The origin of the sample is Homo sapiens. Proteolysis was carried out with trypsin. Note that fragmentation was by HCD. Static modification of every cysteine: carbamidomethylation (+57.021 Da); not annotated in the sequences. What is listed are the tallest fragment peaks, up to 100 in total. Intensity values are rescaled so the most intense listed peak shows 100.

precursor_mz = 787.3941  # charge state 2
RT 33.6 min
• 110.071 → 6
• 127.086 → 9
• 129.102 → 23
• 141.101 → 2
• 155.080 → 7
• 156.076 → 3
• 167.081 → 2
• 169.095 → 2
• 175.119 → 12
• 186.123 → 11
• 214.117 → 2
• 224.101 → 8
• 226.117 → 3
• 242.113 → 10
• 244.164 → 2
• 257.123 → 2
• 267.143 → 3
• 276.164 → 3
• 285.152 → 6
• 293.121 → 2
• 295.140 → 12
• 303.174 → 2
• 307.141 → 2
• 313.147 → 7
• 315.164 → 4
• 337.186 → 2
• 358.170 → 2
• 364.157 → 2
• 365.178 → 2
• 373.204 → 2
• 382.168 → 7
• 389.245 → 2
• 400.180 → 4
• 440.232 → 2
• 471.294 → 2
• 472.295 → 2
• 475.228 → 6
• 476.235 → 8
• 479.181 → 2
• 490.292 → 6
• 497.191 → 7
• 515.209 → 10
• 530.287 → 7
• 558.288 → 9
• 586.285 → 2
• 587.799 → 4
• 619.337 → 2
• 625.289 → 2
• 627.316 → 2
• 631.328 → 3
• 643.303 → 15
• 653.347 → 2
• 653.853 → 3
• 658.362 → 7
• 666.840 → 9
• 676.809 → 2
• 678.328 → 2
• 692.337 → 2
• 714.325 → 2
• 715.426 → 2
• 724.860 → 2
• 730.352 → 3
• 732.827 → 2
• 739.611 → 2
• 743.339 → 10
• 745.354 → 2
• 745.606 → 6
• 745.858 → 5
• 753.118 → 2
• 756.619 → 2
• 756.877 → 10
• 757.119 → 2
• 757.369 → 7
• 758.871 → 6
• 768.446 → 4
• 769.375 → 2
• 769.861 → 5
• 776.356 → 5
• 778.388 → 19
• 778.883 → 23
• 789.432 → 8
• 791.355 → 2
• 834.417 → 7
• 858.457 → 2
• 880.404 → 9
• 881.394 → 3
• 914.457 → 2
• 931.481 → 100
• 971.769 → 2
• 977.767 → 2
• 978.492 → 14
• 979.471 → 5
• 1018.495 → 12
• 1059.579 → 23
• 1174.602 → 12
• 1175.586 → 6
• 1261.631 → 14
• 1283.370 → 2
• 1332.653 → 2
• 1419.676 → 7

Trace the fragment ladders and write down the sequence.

The precursor at m/z 787.3941, charge 2+, has a neutral mass of 1572.774 Da.

Reading the y ions from the C-terminus, with water plus a proton (19.018) as the start:
y1 175.119: +156.101 = R
y2 276.164: +101.045 = T
y3 389.245: +113.081 = L/I
y4 490.292: +101.047 = T
y5 619.337: +129.045 = E
y7 834.417: +215.080 = a gap that may be N + T, or Q + S (this step gives no order)
y8 931.481: +97.064 = P
y9 1059.579: +128.098 = K
y10 1174.602: +115.023 = D
y11 1261.631: +87.029 = S
y12 1332.653: +71.022 = A
y13 1419.676: +87.023 = S
From the end of the y ladder to the whole peptide (MH+): 154.10 = an unresolved gap

Stepping through the b ions from the N-terminus, beginning from a proton (1.007):
b2 155.080: +154.073 = a gap that may be G + P (this step gives no order)
b3 242.113: +87.033 = S
b4 313.147: +71.034 = A
b5 400.180: +87.033 = S
b6 515.209: +115.029 = D
b7 643.303: +128.094 = K

The steps fix [gap 154.073]SASDKP[gap 215.080]ETLTR, where a mass stands for residues that they leave open. I and L are not distinguished.

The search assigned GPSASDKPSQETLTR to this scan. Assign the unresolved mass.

- GP: calculated 154.074, observed 154.073
- SQ: calculated 215.091, observed 215.080
Total: 1572.774 Da calculated, 1572.774 Da from the precursor.

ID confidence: 99%
Ions assigned:
| m/z | ion |
|---|---|
| 175.119 | y1 +R |
| 276.164 | y2 +T |
| 389.245 | y3 +L |
| 490.292 | y4 +T |
| 619.337 | y5 +E |
| 834.417 | y7 +SQ |
| 931.481 | y8 +P |
| 1059.579 | y9 +K |
| 530.287 | y9 2+ |
| 1174.602 | y10 +D |
| 587.799 | y10 2+ |
| 1261.631 | y11 +S |
| 631.328 | y11 2+ |
| 1332.653 | y12 +A |
| 666.840 | y12 2+ |
| 1419.676 | y13 +S |
| 758.871 | y14 2+ +P |
| 155.080 | b2 +GP |
| 242.113 | b3 +S |
| 313.147 | b4 +A |
| 400.180 | b5 +S |
| 515.209 | b6 +D |
| 643.303 | b7 +K |
| 472.295 | y4-H2O |
| 914.457 | y8-NH3 |
| 224.101 | b3-H2O |
| 295.140 | b4-H2O |
| 382.168 | b5-H2O |
| 497.191 | b6-H2O |
| 625.289 | b7-H2O |
| 127.086 | a2 |
| 214.117 | a3 |
| 285.152 | a4 |
| 778.388 | prec-H2O 2+ |
| 778.883 | prec-NH3 2+ |